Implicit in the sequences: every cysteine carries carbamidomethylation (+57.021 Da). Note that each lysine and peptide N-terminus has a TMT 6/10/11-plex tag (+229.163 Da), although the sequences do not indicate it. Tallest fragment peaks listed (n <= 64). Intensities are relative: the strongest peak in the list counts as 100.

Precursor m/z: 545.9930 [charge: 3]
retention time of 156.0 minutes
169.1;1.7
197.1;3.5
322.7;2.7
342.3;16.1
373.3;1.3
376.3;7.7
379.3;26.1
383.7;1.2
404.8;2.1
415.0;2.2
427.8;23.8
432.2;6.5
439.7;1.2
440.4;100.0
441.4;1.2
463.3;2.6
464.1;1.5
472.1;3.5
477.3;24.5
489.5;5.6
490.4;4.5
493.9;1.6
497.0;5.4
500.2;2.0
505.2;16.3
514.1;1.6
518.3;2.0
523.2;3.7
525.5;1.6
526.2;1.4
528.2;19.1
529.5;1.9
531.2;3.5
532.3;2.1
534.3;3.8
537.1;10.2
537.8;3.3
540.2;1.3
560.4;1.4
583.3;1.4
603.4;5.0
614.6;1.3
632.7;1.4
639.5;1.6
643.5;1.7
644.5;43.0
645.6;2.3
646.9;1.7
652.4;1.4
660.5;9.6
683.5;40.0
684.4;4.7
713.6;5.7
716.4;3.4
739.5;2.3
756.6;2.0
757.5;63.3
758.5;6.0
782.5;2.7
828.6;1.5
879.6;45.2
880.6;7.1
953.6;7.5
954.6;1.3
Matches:
- DGQ(+0.98)ILPVPNVVVR (confidence 0.95)
Mods: deamidation on Q3 | Error: +0.8 ppm | Matched intensity: 73% | Protein match: Protein RCC2 (RCC2, Q9P258) | Location: 321-333 | Taxon: Homo sapiens | Neutral mass: 1634.957 Da
Peak annotations: 342.3: y6(2+) | 379.3: b5(2+) | 427.8: b6(2+) | 440.4: y8(2+) | 477.3: b7(2+) | 497.0: y9(2+) | 531.2: b3 | 644.5: b4 | 645.6: b4 isotope | 683.5: y6 | 684.4: y6 isotope | 739.5: b5-H2O | 757.5: b5 | 758.5: b5 isotope | 782.5: y7 | 879.6: y8 | 880.6: y8 isotope | 953.6: b7 | 954.6: b7 isotope

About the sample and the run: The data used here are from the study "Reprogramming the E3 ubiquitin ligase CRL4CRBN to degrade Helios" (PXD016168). The sample under study is from Homo sapiens. Experimental condition: run type: fraction series; strain: Jurkat; material: cells; health: T-cell acute lymphoblastic leukemia cell line; time: 4 hours; tmt channels: vehicle (DMSO) x3, ALV1 1 µM, ALV2 1 µM; fraction: 21. Proteins were cut into peptides with trypsin. Run on Orbitrap Fusion Lumos, fragmented with CID. Fragment m/z values are accurate only to about 0.5.